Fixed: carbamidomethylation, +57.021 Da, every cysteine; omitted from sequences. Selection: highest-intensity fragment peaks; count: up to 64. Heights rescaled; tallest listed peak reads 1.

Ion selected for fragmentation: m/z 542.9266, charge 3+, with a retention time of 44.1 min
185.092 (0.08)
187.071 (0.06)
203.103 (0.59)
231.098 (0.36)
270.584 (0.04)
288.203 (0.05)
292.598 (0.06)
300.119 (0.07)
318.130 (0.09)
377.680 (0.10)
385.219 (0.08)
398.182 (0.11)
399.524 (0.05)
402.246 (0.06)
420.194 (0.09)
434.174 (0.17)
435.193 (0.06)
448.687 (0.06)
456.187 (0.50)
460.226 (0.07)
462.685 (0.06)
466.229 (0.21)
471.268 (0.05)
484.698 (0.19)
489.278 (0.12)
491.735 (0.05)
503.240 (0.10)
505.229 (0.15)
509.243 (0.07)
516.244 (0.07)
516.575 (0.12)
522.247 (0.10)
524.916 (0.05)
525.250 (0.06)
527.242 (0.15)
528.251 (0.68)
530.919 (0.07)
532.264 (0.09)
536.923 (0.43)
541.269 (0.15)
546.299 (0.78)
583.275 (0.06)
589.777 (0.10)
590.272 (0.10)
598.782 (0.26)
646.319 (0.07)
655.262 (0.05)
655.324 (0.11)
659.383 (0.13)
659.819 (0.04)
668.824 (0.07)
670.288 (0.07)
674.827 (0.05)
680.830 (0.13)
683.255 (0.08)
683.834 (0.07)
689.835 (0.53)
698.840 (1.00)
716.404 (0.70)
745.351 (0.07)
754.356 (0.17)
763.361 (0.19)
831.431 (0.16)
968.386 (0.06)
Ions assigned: [(288.20, "y2"), (402.25, "y3"), (489.28, "y4"), (546.30, "y5"), (659.38, "y6"), (716.40, "y7"), (831.43, "y8"), (598.78, "y11++"), (655.32, "y12++"), (698.84, "y13++"), (466.23, "y13+++"), (763.36, "y14++"), (509.24, "y14+++"), (231.10, "b2"), (318.13, "b3"), (683.26, "b6"), (968.39, "b9"), (385.22, "y3-NH3"), (471.27, "y4-H2O"), (589.78, "y11-H2O++"), (590.27, "y11-NH3++"), (646.32, "y12-H2O++"), (689.84, "y13-H2O++"), (754.36, "y14-H2O++"), (300.12, "b3-H2O"), (203.10, "a2"), (655.26, "a6"), (536.92, "p-H2O+++")]
Suggested sequence: TESIDVLDGLGSNIR with a calcium ion in place of two protons (+37.947 Da) (unlocalised) (0.90)

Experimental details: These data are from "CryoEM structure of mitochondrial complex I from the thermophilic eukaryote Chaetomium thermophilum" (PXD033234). The sample originates from Thermochaetoides thermophila. Purified complex I reduced with TCEP, alkylated with IAA, digested on S-Trap, C18 desalted; nanoLC on 50 cm C18 column, 45 min gradient, Orbitrap Fusion Lumos data-dependent HCD. Conditions of this sample: material: purified mitochondrial complex I. Proteolysis was carried out with trypsin. Data were collected with HCD fragmentation on Orbitrap Fusion Lumos.